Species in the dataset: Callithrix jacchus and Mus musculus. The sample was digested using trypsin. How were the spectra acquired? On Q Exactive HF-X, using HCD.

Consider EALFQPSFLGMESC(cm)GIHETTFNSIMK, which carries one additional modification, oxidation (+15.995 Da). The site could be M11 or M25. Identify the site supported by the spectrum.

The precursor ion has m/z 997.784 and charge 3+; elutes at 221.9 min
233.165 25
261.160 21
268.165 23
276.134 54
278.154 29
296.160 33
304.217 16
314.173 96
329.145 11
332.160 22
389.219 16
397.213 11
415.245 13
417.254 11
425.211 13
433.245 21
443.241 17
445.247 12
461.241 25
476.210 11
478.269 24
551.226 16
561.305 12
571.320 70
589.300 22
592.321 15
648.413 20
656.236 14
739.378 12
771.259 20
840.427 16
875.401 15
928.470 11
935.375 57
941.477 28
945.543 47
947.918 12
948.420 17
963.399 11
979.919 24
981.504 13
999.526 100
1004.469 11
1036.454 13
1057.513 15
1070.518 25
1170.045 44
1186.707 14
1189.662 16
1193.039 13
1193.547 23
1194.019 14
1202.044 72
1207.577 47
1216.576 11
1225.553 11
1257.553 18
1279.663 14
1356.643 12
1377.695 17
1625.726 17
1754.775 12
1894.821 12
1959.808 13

The fragment evidence, y2 at 278.154, y8 at 941.477 and y10 at 1207.577, agrees with M11 but not with M25. Localized to M11: EALFQPSFLGM(ox)ESC(cm)GIHETTFNSIMK.

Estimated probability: 90%
What each peak is: [(314.173, "b3"), (1202.044, "y21 2+"), (1207.577, "y10"), (1170.045, "y21-CH4SO 2+"), (296.160, "b3-H2O"), (278.154, "y2"), (941.477, "y8"), (1070.518, "y9"), (461.241, "b4"), (478.269, "y4"), (979.919, "y17 2+"), (1193.547, "y21-H2O 2+ iso1"), (332.160, "PSF internal"), (589.300, "b5"), (433.245, "a4"), (1257.553, "b22 2+"), (948.420, "y17-CH4SO 2+ iso1"), (1625.726, "y14"), (1377.695, "y12"), (389.219, "LFQ internal"), (840.427, "y7"), (592.321, "y5"), (1036.454, "y18 2+"), (1193.039, "y21-H2O 2+"), (1754.775, "y15"), (561.305, "a5"), (947.918, "y17-CH4SO 2+"), (445.247, "PSFL internal"), (739.378, "y6"), (1894.821, "y17-CH4SO")]